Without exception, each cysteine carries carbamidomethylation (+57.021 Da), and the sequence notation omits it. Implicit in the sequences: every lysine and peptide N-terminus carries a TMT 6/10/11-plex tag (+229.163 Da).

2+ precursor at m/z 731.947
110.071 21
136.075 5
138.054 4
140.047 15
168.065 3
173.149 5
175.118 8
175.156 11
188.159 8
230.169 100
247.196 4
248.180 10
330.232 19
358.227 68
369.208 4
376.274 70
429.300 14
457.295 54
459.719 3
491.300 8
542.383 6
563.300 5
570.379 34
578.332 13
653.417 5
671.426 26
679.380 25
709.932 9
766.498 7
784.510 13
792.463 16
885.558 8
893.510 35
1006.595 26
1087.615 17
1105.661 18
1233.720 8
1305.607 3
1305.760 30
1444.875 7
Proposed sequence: QVITLTSDK (99%)
Modified residues: only the fixed ones | Molecular formula: C59[13C]8H117N13[15N]2O20 | Matched intensity: 78% | Bonds covered: 8 of 8 | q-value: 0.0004 | Protein: MAM and LDL-receptor class A domain-containing protein (NEMVEDRAFT_v1g239043, A7RL31) | Protein positions: 2704-2712 | Organism: Nematostella vectensis | Observed mass: 1461.879 Da
Fragment ions:
110.071 21 unassigned
136.075 5 unassigned
138.054 4 unassigned
140.047 15 unassigned
168.065 3 unassigned
173.149 5 unassigned
175.118 8 unassigned
175.156 11 unassigned
188.159 8 unassigned
230.169 100 whole tag
247.196 4 unassigned
248.180 10 unassigned
330.232 19 a1
358.227 68 b1
369.208 4 unassigned
376.274 70 y1
429.300 14 a2
457.295 54 b2
459.719 3 unassigned
491.300 8 y2
542.383 6 a3
563.300 5 unassigned
570.379 34 b3
578.332 13 y3
653.417 5 b4-H2O
671.426 26 b4
679.380 25 y4
709.932 9 unassigned
766.498 7 b5-H2O
784.510 13 b5
792.463 16 y5
885.558 8 b6
893.510 35 y6
1006.595 26 y7
1087.615 17 b8
1105.661 18 y8
1233.720 8 unassigned
1305.607 3 unassigned
1305.760 30 unassigned
1444.875 7 unassigned

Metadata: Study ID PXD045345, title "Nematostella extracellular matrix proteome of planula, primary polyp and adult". The sample under study is from Nematostella vectensis. Sample details: material: decellularized mesoglea (extracellular matrix). Enzyme used for proteolysis: trypsin. Acquisition was done on Q Exactive.